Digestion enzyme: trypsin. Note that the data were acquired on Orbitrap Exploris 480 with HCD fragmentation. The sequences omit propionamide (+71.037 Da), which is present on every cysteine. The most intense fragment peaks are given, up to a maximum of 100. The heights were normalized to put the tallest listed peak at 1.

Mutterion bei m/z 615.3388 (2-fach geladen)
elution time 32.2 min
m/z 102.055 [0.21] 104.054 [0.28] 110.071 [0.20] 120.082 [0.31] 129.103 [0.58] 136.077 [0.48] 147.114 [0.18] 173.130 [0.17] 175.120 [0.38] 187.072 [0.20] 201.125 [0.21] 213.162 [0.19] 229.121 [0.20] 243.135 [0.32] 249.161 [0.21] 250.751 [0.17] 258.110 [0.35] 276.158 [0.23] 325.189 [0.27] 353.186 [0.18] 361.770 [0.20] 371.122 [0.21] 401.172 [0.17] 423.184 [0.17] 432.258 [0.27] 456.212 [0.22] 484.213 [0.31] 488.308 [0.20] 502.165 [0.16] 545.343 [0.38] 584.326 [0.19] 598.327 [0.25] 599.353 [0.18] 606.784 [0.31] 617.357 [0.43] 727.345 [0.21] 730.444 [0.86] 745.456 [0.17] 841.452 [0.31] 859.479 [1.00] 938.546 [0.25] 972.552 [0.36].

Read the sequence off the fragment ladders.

A neutral mass of 1228.663 Da follows from the precursor at m/z 615.3388 with charge 2+.

y ladder (C-terminus first), start = water + proton (19.018):
y1 147.114: +128.096 = K
y2 276.158: +129.044 = E
y4 488.308: +212.150 = possibly L/I + V (order not shown)
y5 617.357: +129.049 = E
y6 730.444: +113.087 = L/I
y7 859.479: +129.035 = E
y8 972.552: +113.073 = L/I
What remains between the final y ion and the whole peptide (MH+)? 257.12 = possibly A + W, or E + K, or E + Q (order not shown)

Beginning at a proton (1.007), read the b ions from the N-terminus:
b? 187.072: +186.065 = possibly W, or A + D, or E + G (order not shown)
b? 258.110: +71.038 = A

Partial sequence: (186.065 Da)ALELE(212.150 Da)EK. Each L may be isoleucine.

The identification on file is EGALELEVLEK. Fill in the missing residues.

186.065: EG, 186.064 by calculation
212.150: VL, 212.152 by calculation
Peptide mass: 1228.655 Da (calculated).

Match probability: 0.99
What each peak is: {"a1": 102.055, "y1-H2O": 129.103, "y1": 147.114, "b2": 187.072, "b3": 258.110, "y2": 276.158, "b4-H2O": 353.186, "y4": 488.308, "y5-H2O": 599.353, "y5": 617.357, "y6": 730.444, "y7-H2O": 841.452, "y7": 859.479, "y8": 972.552}